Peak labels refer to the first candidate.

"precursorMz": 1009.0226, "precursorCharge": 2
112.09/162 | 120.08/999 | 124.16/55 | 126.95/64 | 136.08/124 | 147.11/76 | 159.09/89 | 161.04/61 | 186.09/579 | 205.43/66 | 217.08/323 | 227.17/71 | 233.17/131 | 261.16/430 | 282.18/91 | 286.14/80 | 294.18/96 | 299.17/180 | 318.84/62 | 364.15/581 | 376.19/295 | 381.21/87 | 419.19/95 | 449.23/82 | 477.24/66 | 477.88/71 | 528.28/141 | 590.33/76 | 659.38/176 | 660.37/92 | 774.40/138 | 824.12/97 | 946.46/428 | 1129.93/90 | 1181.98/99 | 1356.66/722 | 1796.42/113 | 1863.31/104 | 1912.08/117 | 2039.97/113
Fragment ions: 147.11 = y1+ +K; 294.18 = y2+ +F; 381.21 = y3+ +S; 528.28 = y4+ +F; 946.46 = y8+; 1356.66 = y12+; 217.08 = b2+ +TD; 364.15 = b3+ +F; 477.24 = b4+ +I; 590.33 = b5+ +L; 227.17 = int IL; 233.17 = int FI-CO; 261.16 = int FI; 282.18 = int LAP; 376.19 = int DFI; 419.19 = int PSYA; 120.08 = imm. F; 136.08 = imm. Y
Ranking:
* TDFILAPLAEPSYAFSFK (confidence 0.99)
Modified residues: none | Mass error: +3.1 ppm | Bonds covered: 10 of 17 | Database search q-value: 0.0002 | Protein: Glutamine-dependent NAD(+) synthetase (nadE, S5ZRJ7) | Location: 189-206 | Stretches of unproven order: T1-D2, P7-E10, P11-A14

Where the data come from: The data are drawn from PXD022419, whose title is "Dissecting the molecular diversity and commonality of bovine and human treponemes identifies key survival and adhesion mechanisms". Experimental condition: organism: Treponema pedis; material: cell pellet. Enzyme used for proteolysis: trypsin. MS instrument: Q Exactive.